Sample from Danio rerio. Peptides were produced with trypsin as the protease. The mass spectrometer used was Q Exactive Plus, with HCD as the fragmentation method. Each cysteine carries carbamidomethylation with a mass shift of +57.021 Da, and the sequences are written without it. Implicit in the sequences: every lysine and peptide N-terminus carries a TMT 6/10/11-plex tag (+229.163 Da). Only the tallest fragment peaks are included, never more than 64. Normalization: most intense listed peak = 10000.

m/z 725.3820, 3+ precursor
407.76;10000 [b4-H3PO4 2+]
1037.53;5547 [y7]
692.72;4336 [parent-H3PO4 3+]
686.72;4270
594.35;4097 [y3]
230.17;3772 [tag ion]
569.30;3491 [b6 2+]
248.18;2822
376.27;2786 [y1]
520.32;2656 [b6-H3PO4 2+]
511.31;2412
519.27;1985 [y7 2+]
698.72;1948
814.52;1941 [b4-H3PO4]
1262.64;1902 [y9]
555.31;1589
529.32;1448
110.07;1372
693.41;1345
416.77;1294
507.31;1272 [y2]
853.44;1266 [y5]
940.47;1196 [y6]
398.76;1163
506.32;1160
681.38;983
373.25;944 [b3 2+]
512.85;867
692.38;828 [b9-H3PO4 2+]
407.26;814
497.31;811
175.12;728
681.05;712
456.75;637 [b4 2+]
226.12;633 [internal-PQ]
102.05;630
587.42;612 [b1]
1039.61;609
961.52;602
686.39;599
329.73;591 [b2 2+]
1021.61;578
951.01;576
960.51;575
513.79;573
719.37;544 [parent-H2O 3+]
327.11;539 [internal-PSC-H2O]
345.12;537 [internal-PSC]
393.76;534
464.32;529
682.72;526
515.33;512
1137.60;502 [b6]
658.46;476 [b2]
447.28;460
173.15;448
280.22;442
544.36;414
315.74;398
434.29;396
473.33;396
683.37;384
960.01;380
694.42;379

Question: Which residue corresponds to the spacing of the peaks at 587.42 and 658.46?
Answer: For a gap of 71.04, the match is alanine (A), with residue mass 71.04.

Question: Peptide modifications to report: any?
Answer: Yes. Present: phosphorylation on S4.

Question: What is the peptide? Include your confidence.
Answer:
1. KASS[Phospho]PQPSCVSMK (near certain, 98%)

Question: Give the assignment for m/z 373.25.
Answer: Peak at m/z 373.25, assigned b3 2+: the first 3 residues (KAS), charge 2+.

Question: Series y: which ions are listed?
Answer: y1, y2, y3, y5, y6, y7 and y9.